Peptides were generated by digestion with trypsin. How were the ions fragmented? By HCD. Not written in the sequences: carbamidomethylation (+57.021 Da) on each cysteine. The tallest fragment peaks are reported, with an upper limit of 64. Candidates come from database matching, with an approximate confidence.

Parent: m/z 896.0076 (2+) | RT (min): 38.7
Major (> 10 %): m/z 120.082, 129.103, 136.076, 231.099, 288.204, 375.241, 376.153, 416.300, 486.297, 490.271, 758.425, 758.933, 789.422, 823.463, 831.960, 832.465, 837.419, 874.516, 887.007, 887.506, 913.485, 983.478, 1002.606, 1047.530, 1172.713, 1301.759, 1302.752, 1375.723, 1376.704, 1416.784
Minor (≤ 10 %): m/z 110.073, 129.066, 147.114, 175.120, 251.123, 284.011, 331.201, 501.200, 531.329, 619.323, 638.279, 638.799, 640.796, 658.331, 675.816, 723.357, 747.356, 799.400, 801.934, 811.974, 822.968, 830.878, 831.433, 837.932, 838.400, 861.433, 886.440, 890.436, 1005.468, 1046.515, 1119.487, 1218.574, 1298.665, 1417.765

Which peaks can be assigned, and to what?
147.114  y1 +K
416.300  y3 +LR
531.329  y4 +D
874.516  y7 +TLE
1002.606  y8 +K
1172.713  y10 +GI
1301.759  y11 +E
1416.784  y12 +D
758.425  y13++ +V
831.960  y14++ +F
375.241  b3 +KFV
490.271  b4 +D
619.323  b5 +E
789.422  b7 +GI
1375.723  b12
822.968  b14++ +LR
129.103  y1-H2O
823.463  y14-NH3++
658.331  b6-H2O
887.007  p-H2O++
887.506  p-NH3++
120.082  immonium F
758.933  y13++ isotope
832.465  y14++ isotope
1302.752  y11 isotope

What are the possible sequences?
KFVDEGIKTLEDLRK
Confidence: very strong, 99%
Other contenders: none close

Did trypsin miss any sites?
Yes, 3: after K1, K8 and R14.